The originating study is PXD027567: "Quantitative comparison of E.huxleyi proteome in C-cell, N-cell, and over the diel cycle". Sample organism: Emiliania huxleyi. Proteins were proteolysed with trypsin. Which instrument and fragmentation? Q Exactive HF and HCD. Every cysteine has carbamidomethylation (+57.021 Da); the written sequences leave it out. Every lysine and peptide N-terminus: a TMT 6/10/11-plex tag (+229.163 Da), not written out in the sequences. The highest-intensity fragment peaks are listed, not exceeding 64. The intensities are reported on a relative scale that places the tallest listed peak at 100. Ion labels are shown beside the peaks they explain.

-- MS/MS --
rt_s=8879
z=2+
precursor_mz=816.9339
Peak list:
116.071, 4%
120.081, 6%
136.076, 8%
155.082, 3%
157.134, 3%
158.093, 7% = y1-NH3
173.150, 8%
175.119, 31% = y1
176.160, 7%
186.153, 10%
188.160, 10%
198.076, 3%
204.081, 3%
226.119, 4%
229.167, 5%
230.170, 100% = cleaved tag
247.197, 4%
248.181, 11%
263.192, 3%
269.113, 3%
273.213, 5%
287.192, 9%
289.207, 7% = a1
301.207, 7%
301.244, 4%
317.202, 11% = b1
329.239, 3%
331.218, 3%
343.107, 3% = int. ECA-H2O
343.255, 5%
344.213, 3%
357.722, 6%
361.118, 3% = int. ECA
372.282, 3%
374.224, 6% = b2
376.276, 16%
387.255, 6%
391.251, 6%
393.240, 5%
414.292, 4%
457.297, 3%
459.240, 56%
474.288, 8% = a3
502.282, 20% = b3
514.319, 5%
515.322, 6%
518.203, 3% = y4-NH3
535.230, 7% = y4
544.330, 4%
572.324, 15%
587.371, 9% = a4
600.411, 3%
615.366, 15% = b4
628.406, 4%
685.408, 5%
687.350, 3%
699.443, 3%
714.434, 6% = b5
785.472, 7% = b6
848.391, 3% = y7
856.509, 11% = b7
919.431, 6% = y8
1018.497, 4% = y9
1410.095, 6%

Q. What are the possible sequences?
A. SGQIVAAIECAER [99%]